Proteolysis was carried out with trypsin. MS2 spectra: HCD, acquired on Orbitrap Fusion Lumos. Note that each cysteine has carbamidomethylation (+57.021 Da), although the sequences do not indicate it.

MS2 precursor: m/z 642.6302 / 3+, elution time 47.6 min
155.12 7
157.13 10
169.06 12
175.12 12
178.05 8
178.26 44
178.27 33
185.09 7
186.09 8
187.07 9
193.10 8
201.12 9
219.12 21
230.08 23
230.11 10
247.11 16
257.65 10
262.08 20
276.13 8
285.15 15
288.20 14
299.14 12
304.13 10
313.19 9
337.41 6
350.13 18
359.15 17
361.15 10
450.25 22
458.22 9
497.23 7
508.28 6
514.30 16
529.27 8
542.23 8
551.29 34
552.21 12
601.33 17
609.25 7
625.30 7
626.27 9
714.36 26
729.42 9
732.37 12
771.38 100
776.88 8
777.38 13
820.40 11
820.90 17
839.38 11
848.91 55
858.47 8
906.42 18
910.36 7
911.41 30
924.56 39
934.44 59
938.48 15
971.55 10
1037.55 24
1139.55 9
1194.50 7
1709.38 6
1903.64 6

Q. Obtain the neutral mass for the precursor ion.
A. Neutral mass = 3 × (m/z − 1.00728) = 1924.869 Da.

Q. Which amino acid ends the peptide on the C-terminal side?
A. R, arginine.

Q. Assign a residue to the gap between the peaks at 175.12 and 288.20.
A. Peak-to-peak difference 113.08; matches leucine or isoleucine (L/I), residue mass 113.08.

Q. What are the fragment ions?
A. 175.12 y(1) +R; 288.20 y(2) +L; 514.30 y(4) +PE; 257.65 y(4)^2; 601.33 y(5) +S; 732.37 y(6) +M; 1139.55 y(9) +PYF; 776.88 y(12)^2 +QER; 820.40 y(13)^2 +S; 848.91 y(14)^2 +G; 906.42 y(15)^2 +D; 230.08 b(2) +ND; 714.36 y(6)-H2O; 777.38 y(12)^2 13C; 820.90 y(13)^2 13C

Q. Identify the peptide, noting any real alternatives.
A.
#1 NDGSQERPYFMSPELR (near certain, 99%)